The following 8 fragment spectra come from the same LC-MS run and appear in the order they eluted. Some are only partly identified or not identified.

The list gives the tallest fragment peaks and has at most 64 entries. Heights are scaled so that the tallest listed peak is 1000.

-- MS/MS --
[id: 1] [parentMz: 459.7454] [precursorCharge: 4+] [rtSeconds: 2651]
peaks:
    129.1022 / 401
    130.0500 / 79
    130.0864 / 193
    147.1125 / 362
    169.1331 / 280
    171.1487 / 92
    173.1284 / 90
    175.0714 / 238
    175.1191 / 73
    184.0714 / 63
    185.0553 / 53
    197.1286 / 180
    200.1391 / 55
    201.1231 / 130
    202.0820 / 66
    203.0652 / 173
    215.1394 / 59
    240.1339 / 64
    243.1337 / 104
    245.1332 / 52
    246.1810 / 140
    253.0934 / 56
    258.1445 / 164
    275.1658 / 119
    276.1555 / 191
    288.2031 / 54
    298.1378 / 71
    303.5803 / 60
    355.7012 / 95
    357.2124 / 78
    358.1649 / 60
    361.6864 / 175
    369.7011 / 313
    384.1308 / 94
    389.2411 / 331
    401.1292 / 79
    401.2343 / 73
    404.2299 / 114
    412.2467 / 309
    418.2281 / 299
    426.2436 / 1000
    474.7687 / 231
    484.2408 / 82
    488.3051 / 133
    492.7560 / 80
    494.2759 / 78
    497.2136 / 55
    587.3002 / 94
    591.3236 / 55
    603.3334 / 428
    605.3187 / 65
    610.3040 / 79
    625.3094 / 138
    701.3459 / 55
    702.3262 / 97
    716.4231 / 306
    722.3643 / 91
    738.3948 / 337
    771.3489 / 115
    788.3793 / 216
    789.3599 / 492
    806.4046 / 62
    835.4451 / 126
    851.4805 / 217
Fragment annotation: 147.1125 = y1; 276.1555 = y2; 389.2411 = y3; 605.3187 = y5; 702.3262 = y6; 789.3599 = y7; 357.2124 = b3; 494.2759 = b4; 625.3094 = b5; 738.3948 = b6; 369.7011 = b6^2+; 851.4805 = b7; 426.2436 = b7^2+; 474.7687 = b8^2+; 129.1022 = y1-H2O; 130.0864 = y1-NH3; 258.1445 = y2-H2O; 587.3002 = y5-H2O; 771.3489 = y7-H2O; 484.2408 = y9-H2O^2+; 169.1331 = int(PV-CO); 185.0553 = int(SN[Ammonia-loss]); 197.1286 = int(PV); 215.1394 = int(EL-CO); 243.1337 = int(EL); 245.1332 = int(ML); 253.0934 = int(DH); 384.1308 = int(DHM); 401.1292 = int(SN[Ammonia-loss]SE); 497.2136 = int(DHML)
Possible peptides:
* LKDHMLIPVSN[Ammonia-loss]SELEK | 0.70

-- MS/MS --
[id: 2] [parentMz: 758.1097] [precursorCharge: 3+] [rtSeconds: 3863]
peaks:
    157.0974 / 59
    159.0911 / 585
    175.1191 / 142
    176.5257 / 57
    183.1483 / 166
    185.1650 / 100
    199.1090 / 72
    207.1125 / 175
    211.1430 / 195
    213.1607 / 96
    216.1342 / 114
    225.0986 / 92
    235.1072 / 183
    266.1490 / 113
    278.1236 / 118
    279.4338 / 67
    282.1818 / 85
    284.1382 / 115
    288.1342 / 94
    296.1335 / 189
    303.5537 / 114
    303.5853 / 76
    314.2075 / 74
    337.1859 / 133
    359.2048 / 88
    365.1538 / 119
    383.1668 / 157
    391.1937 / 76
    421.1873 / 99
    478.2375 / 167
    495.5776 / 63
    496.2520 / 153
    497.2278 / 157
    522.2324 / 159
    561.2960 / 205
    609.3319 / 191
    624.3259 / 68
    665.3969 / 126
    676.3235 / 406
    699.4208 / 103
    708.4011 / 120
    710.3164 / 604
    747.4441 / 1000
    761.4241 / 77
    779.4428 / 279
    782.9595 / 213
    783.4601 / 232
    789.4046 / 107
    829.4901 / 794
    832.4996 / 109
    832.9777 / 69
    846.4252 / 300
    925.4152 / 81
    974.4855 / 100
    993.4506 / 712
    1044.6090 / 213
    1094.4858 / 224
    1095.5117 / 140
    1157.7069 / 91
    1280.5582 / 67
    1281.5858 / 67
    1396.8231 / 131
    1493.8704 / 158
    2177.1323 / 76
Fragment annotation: 175.1191 = y1; 359.2048 = y3; 829.4901 = y7; 1044.6090 = y9; 1157.7069 = y10; 1396.8231 = y13; 1493.8704 = y14; 747.4441 = y14^2+; 782.9595 = y15^2+; 832.4996 = y16^2+; 296.1335 = b3; 383.1668 = b4; 496.2520 = b5; 609.3319 = b6; 708.4011 = b7; 779.4428 = b8; 278.1236 = b3-H2O; 365.1538 = b4-H2O; 478.2375 = b5-H2O; 761.4241 = b8-H2O; 266.1490 = int(APP); 314.2075 = int(SLL); 337.1859 = int(APPA); 783.4601 = y15^2+ M+1
Possible peptides:
* ASHSLLVAPPAALSKPLFIPSR | 0.99
Modified residues: none
Matched intensity: 44%
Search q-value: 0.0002

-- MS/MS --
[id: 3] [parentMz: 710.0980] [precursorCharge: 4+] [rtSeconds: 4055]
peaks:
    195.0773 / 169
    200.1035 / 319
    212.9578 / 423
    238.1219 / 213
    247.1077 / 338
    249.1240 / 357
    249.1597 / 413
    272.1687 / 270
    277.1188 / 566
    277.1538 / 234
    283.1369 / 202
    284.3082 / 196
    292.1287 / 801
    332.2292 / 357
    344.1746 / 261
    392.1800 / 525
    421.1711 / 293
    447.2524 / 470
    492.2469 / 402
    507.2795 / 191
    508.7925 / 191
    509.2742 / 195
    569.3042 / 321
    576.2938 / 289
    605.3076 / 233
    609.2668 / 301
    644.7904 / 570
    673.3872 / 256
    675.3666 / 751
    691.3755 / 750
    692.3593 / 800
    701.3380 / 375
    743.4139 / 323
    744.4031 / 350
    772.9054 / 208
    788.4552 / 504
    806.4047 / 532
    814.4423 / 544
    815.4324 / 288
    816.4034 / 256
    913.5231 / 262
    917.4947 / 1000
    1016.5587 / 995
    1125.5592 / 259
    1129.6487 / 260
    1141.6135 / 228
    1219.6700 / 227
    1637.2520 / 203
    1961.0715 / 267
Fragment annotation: 332.2292 = y3; 447.2524 = y4; 576.2938 = y5; 675.3666 = y6; 788.4552 = y7; 917.4947 = y8; 1016.5587 = y9; 508.7925 = y9^2+; 1129.6487 = y10; 806.4047 = y22^3+; 292.1287 = b3; 421.1711 = b4
Possible peptides:
* SGFEPASLKEEM[Oxidation]GEEAIVELVEN[Deamidated]GKK | 0.85
Modified residues: oxidation on M12 and deamidation on N23
Matched intensity: 34%
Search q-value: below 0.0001

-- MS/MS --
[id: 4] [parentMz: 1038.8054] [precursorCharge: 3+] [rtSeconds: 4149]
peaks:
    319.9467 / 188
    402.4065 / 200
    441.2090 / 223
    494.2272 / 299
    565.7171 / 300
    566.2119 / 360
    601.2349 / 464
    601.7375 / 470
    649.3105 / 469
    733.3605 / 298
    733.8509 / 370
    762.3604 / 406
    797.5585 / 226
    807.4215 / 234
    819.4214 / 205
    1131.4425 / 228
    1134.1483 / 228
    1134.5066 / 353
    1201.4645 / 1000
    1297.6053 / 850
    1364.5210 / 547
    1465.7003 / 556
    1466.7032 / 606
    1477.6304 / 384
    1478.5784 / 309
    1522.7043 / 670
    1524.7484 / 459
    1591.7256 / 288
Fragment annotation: 494.2272 = y4; 1297.6053 = y11; 649.3105 = y11^2+; 1465.7003 = y13; 733.3605 = y13^2+; 1522.7043 = y14; 565.7171 = b10^2+; 1201.4645 = b11; 601.2349 = b11^2+; 1364.5210 = b12; 1477.6304 = b13; 441.2090 = int(PSQQ); 601.7375 = b11^2+ M+1; 1466.7032 = y13 M+1
Possible peptides:
* NSMHVDMADEAYLIGPAPSQQSYLSMEK with an M+2 precursor | 0.90
Modified residues: none
Matched intensity: 64%
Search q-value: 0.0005

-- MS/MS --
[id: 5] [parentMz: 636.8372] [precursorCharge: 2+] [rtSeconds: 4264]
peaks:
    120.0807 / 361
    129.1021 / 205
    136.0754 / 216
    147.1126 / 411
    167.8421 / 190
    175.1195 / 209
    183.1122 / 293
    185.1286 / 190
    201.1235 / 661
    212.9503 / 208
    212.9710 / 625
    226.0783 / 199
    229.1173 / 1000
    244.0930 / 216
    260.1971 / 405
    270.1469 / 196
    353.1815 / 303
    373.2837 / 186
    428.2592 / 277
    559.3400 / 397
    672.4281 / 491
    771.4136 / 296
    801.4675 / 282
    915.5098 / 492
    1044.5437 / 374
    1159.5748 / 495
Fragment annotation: 147.1126 = y1; 260.1971 = y2; 373.2837 = y3; 559.3400 = y5; 672.4281 = y6; 801.4675 = y7; 915.5098 = y8; 1044.5437 = y9; 1159.5748 = y10; 229.1173 = b2; 129.1021 = y1-H2O; 201.1235 = a2; 185.1286 = int(AL); 244.0930 = int(EN)
Possible peptides:
* IDENELDALLK | 0.99
Modified residues: none
Matched intensity: 63%
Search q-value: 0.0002

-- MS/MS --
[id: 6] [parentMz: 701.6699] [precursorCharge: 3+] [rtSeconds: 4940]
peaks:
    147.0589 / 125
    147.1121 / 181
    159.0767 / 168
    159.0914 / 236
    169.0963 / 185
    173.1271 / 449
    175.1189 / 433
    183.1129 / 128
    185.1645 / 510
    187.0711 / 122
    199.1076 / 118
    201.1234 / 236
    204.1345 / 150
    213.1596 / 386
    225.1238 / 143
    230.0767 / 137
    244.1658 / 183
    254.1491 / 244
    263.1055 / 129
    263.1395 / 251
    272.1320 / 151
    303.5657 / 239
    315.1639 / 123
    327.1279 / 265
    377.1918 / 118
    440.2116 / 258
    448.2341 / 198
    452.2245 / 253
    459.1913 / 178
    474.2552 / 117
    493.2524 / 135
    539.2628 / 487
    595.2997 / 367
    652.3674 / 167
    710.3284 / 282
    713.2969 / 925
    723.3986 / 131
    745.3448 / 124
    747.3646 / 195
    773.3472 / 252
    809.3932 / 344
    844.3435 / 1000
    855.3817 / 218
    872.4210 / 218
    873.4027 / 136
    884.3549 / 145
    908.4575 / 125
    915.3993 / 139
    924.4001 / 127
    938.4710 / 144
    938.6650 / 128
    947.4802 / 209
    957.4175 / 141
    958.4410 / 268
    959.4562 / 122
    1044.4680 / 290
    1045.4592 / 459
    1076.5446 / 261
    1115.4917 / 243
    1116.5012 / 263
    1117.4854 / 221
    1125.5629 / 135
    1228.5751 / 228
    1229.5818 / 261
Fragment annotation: 175.1189 = y1; 452.2245 = y3; 539.2628 = y4; 713.2969 = y5; 844.3435 = y6; 957.4175 = y7; 1044.4680 = y8; 1115.4917 = y9; 1228.5751 = y10; 187.0711 = b2; 773.3472 = b7; 872.4210 = b8; 272.1320 = y2-NH3; 855.3817 = b8-NH3; 1125.5629 = b11-H2O; 159.0767 = a2; 327.1279 = int(PDN); 440.2116 = int(PDNI); 652.3674 = int(PDNIVI); 1116.5012 = y9 M+1; 1229.5818 = y10 M+1
Possible peptides:
* ADFPDNIVIASIMC[Propionamide]SYNR with an M+3 precursor | 0.99
Modified residues: propionamide on C14
Matched intensity: 42%
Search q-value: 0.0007

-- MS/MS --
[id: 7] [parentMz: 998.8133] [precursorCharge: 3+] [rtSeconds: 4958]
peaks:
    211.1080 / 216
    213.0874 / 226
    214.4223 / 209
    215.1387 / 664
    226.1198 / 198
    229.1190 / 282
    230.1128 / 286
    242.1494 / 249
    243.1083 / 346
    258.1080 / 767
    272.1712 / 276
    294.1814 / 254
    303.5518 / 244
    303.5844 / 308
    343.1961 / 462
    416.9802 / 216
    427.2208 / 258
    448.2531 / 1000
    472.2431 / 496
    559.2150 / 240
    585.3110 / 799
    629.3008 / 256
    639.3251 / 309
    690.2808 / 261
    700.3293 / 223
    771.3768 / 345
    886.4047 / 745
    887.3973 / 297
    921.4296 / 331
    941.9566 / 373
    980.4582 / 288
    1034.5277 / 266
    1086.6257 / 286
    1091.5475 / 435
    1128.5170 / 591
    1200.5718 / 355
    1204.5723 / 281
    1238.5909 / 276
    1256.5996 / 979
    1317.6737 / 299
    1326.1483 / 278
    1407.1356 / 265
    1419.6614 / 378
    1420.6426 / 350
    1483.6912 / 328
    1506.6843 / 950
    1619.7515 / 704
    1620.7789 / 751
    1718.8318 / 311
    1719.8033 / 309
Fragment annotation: 294.1814 = y2; 448.2531 = y4; 585.3110 = y5; 700.3293 = y6; 771.3768 = y7; 886.4047 = y8; 1128.5170 = y10; 1256.5996 = y12; 1419.6614 = y13; 1506.6843 = y14; 1619.7515 = y15; 1718.8318 = y16; 1204.5723 = y22^2+; 215.1387 = b2; 343.1961 = b3; 472.2431 = b4; 1238.5909 = y12-H2O; 1719.8033 = b15-NH3; 229.1190 = int(LD); 230.1128 = int(QE-CO); 242.1494 = int(IQ); 243.1083 = int(NQ); 258.1080 = int(QE)
Possible peptides:
* TIQELDNFANQVLSYGAELDADHPGFK with an M+2 precursor | 0.60
* TIQELDN[Deamidated]FANQVLSYGAELDADHPGFK with an M+1 precursor | 0.20
* TIQELDNFAN[Deamidated]QVLSYGAELDADHPGFK with an M+1 precursor | 0.15
Either deamidation, or the instrument picked a heavier isotope.

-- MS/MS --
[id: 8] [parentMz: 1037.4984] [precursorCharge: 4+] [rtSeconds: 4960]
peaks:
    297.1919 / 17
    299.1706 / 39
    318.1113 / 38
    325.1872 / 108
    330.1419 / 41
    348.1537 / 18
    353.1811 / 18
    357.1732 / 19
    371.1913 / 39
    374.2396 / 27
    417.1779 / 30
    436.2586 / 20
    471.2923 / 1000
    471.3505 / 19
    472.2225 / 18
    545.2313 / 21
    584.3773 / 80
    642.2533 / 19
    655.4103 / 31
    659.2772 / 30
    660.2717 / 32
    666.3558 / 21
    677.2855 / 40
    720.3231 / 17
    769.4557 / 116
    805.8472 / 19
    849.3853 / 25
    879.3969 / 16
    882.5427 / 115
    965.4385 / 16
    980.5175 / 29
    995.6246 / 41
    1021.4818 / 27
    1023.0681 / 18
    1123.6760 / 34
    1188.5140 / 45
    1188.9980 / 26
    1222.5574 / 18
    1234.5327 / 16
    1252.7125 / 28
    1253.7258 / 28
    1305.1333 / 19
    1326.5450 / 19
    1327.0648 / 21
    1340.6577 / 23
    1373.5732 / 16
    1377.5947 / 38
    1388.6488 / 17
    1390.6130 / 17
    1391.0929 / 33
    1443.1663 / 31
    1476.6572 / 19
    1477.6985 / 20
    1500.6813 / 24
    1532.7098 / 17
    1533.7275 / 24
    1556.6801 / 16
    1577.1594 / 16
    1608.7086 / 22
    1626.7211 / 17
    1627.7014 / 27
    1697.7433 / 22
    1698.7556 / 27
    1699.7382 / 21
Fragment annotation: 374.2396 = y3; 471.2923 = y4; 584.3773 = y5; 655.4103 = y6; 769.4557 = y7; 882.5427 = y8; 995.6246 = y9; 1123.6760 = y10; 1252.7125 = y11; 348.1537 = b3; 677.2855 = b6; 1626.7211 = b14; 1697.7433 = b15; 849.3853 = b15^2+; 1188.5140 = b23^2+; 1326.5450 = b25^2+; 1390.6130 = b26^2+; 330.1419 = b3-H2O; 417.1779 = b4-H2O; 545.2313 = b5-H2O; 659.2772 = b6-H2O; 660.2717 = b6-NH3; 1608.7086 = b14-H2O; 299.1706 = int(LNA); 325.1872 = int(PQV); 353.1811 = int(EQL-H2O); 371.1913 = int(EQL); 1253.7258 = y11 M+1; 1698.7556 = b15 M+1
Possible peptides:
* EFASQNPDC[Propionamide]LEHLAASSGTGSSDFEQLEQILNAIPQVK with an M+2 precursor | 0.80
* EFASQNPDC[Propionamide]LEHLAASSGTGSSDFEQ[Deamidated]LEQILNAIPQVK with an M+1 precursor | 0.10
Either deamidation, or the instrument picked a heavier isotope.

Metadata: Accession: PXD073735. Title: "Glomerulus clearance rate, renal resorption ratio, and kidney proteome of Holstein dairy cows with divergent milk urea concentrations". The sample was sourced from Bos taurus. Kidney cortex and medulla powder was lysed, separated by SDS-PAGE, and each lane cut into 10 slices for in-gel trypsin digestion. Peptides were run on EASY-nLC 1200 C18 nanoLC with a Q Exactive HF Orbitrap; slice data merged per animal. Sample conditions: strain: German Holstein; material: kidney cortex and medulla; medium: total mixed ration, 15% crude protein. Peptides were produced with trypsin as the protease. Spectra were acquired on Q Exactive HF.